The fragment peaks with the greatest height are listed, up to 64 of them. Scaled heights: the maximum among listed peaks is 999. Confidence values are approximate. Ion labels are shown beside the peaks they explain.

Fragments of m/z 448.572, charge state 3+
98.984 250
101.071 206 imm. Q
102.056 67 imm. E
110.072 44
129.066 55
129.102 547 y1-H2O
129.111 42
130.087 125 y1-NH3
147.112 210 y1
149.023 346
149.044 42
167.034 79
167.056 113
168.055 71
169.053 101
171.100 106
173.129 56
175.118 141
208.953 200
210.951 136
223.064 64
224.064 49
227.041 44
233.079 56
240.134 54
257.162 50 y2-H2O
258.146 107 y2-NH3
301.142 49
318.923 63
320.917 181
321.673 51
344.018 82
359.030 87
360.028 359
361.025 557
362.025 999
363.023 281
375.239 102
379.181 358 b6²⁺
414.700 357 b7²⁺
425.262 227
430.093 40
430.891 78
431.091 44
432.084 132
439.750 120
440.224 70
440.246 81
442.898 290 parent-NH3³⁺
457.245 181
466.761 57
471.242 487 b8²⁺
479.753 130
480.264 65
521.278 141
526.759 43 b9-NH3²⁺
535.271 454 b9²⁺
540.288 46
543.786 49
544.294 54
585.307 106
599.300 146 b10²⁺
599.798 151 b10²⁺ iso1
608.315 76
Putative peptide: RRAEEN(+0.98)ALQQK (0.98)
PTMs: deamidation on N6
Intensity explained: 35%
Bond coverage: 5 of 10
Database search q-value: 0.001

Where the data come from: The study's record names Homo sapiens and Mus musculus. Digestion of the proteins employed trypsin. For these measurements the instrument was Q Exactive.